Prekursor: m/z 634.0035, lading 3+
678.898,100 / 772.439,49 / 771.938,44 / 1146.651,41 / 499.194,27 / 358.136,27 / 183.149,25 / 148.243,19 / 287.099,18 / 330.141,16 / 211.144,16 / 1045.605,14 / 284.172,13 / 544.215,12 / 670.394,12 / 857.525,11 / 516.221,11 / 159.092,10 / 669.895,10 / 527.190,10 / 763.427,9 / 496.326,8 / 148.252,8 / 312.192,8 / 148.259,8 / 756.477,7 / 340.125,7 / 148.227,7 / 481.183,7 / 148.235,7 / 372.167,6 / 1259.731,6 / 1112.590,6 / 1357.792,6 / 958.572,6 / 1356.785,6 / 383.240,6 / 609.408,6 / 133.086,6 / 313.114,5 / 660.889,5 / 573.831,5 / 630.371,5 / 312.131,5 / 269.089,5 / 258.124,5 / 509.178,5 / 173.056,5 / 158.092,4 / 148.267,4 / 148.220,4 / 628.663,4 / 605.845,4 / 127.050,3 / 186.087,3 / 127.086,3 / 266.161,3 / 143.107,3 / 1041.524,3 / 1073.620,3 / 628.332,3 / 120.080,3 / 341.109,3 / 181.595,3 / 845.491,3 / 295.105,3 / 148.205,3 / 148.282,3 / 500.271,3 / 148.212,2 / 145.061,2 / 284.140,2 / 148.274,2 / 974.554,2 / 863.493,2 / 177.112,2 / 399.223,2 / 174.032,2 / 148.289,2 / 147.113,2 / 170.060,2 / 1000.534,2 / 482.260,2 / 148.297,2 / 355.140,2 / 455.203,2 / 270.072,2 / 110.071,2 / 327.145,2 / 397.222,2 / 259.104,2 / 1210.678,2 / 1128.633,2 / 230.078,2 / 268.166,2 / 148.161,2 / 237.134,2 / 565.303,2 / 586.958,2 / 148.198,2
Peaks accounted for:
* 147.113 = y1 +K
* 284.172 = y2 +H
* 383.240 = y3 +V
* 496.326 = y4 +L
* 609.408 = y5 +I
* 756.477 = y6 +F
* 857.525 = y7 +T
* 958.572 = y8 +T
* 1045.605 = y9 +S
* 1146.651 = y10 +T
* 573.831 = y10^2
* 1259.731 = y11 +I
* 630.371 = y11^2
* 1356.785 = y12 +P
* 678.898 = y12^2
* 771.938 = y13^2 +W
* 173.056 = b2 +GD
* 287.099 = b3 +N
* 358.136 = b4 +A
* 544.215 = b5 +W
* 266.161 = y2-H2O
* 1128.633 = y10-H2O
* 669.895 = y12-H2O^2
* 763.427 = y13-NH3^2
* 269.089 = b3-H2O
* 270.072 = b3-NH3
* 340.125 = b4-H2O
* 341.109 = b4-NH3
* 527.190 = b5-NH3
* 145.061 = a2
* 259.104 = a3
* 330.141 = a4
* 516.221 = a5
* 628.332 = prec-NH3^3
* 158.092 = int(NA-CO)
* 183.149 = int(PI-CO)
* 186.087 = int(NA)
* 211.144 = int(PI)
* 230.078 = int(DN)
* 237.134 = int(VH)
* 258.124 = int(AW)
* 284.140 = int(WP)
* 312.192 = int(PIT)
* 372.167 = int(NAW)
* 397.222 = int(WPI)
* 399.223 = int(PITS)
* 500.271 = int(PITST)
* 110.071 = imm. H
* 120.080 = imm. F
* 159.092 = imm. W
* 628.663 = prec-NH3^3 M+1
* 670.394 = y12-H2O^2 M+1
* 772.439 = y13^2 M+1
* 1357.792 = y12 M+1
Peptide call: GDNAWPITSTTFILVHK - 99%
Modifications: none | Mass error: -0.2 ppm | Matched intensity: 75% | Cleavages seen: 15 of 16 | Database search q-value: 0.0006 | Observed mass: 1898.989 Da

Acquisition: Digestion: trypsin. MS/MS acquired on Orbitrap Eclipse.